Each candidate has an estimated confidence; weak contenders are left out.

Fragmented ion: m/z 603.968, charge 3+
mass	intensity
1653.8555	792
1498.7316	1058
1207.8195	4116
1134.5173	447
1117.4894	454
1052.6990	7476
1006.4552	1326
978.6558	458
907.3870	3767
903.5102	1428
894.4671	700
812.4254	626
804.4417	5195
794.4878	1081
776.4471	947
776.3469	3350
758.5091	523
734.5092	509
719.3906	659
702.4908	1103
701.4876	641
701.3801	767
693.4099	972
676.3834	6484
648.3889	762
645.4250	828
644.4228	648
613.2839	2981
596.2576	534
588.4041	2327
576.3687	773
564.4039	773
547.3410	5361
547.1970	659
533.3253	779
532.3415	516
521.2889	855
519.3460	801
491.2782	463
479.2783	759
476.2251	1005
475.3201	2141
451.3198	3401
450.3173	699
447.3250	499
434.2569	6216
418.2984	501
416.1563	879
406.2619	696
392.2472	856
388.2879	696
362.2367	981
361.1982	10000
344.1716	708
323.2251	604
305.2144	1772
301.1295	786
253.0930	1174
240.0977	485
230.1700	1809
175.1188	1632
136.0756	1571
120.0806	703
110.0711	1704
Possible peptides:
1. [TMTpro]-EIEQVMYHDWR (near certain, 99%)
Modified residues: a TMTpro tag on the N-terminus
Elemental formula: C75[13C]7H121N19[15N]2O23S
Explained intensity: 59%
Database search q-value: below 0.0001
From protein: Small ribosomal subunit protein mS34 (Mrps34, Q9JIK9)
Location: 130-140
Taxon: Mus musculus
Order taken from the database: none
Explained peaks:
110.0711,imm(H)
136.0756,imm(Y)
175.1188,y1
253.0930,int HD
301.1295,int YH
305.2144,intact tag
344.1716,y2-NH3
361.1982,y2
406.2619,a1
416.1563,int YHD
434.2569,b1
476.2251,y3
519.3460,a2
547.1970,int MYHD
547.3410,b2
596.2576,y4-NH3
613.2839,y4
648.3889,a3
676.3834,b3
776.3469,y5
776.4471,a4
804.4417,b4
903.5102,b5
907.3870,y6
1006.4552,y7
1117.4894,y8-NH3
1134.5173,y8

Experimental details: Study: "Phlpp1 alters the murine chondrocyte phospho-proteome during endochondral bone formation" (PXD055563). Source species: Mus musculus. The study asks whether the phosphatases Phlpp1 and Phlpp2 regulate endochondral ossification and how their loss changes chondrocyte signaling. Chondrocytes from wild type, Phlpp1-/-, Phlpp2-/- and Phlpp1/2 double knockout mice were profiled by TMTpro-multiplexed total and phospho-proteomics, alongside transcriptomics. Recorded for this sample: material: chondrocytes; extract: total protein (unenriched); fraction: 09. The digest was prepared with trypsin. For these measurements the instrument was Orbitrap Fusion Lumos.